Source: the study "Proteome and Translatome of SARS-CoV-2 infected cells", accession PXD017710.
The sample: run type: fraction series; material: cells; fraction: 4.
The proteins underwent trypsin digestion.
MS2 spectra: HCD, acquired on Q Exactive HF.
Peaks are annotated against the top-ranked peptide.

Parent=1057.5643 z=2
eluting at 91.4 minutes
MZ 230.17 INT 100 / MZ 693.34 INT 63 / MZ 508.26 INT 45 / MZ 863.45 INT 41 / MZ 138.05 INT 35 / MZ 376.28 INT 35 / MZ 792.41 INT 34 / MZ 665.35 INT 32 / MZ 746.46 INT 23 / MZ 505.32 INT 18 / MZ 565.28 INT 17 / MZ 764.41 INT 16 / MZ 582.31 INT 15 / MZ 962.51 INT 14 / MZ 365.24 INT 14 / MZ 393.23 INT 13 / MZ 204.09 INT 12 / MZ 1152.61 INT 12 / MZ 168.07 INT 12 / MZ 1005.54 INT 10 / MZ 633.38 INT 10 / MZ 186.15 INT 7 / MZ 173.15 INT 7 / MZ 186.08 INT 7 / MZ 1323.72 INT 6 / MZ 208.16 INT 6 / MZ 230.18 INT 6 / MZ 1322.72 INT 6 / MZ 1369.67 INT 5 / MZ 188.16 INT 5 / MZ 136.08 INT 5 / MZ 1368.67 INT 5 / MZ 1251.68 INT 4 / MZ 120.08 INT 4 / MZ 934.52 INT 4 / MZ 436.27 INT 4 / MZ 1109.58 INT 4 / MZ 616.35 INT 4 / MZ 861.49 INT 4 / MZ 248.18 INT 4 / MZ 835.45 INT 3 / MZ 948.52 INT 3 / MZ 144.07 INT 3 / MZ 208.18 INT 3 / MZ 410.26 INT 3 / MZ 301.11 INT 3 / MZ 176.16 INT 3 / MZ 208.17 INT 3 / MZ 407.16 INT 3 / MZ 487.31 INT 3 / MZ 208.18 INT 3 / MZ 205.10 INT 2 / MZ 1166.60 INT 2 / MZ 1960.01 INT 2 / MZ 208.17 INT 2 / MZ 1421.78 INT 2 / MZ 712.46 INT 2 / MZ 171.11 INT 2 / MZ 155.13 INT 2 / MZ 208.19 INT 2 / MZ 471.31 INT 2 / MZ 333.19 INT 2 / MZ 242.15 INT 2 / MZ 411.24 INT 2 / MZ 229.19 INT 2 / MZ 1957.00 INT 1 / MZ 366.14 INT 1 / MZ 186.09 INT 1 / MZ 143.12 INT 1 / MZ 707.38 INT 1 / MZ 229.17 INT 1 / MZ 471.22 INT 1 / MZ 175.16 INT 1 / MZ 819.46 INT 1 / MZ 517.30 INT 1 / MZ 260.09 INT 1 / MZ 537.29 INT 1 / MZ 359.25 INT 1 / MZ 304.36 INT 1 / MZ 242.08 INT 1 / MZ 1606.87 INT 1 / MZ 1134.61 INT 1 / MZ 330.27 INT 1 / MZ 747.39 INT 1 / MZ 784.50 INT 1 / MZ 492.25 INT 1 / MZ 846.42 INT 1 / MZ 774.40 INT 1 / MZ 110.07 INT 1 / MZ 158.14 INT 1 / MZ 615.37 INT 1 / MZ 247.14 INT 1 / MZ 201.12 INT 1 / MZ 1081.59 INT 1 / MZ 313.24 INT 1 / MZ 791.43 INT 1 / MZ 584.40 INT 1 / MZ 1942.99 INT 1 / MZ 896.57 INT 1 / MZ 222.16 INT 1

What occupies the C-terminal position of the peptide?
Lysine, written K.

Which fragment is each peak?
y1+ = 376.28, y2+ = 505.32, y3+ = 633.38, y4+ = 746.46, y5+ = 861.49, y6+ = 948.52, y7+ = 1005.54, y8+ = 1152.61, y9+ = 1251.68, y10+ = 1322.72, y11+ = 1421.78, y13+ = 1606.87, b1+ = 393.23, b2+ = 508.26, b3+ = 565.28, b4+ = 693.34, b5+ = 792.41, b6+ = 863.45, b7+ = 962.51, b8+ = 1109.58, b9+ = 1166.60, b11+ = 1368.67, y1-NH3+ = 359.25, y2-H2O+ = 487.31, y3-H2O+ = 615.37, y3-NH3+ = 616.35, y8-H2O+ = 1134.61, b5-H2O+ = 774.40, b6-NH3+ = 846.42, a1+ = 365.24, a3+ = 537.29, a4+ = 665.35, a5+ = 764.41, a6+ = 835.45, a7+ = 934.52, a8+ = 1081.59, internal VA-CO = 143.12, internal VA = 171.11, internal GQ = 186.09, internal FG = 205.10, internal GSD-H2O = 242.08, internal LQ = 242.15, internal VF = 247.14, internal GSD = 260.09, internal DGQ = 301.11, internal FGSD = 407.16, immonium F = 120.08, immonium Y = 136.08, cleaved tag = 230.17, y10+ isotope = 1323.72, b11+ isotope = 1369.67

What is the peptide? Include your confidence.
1. [+229.1629]-YDGQVAVFGSDLQEK[+229.1629]: 0.99

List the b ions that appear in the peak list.
b1, b2, b3, b4, b5, b6, b7, b8, b9 and b11.

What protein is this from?
Ubiquitin-like modifier-activating enzyme 1 (UBA1, P22314), residues 451 to 465.

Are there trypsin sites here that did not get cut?
Missed sites: 0.

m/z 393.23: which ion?
m/z 393.23 = b1+; the first residue (Y), charge 1+.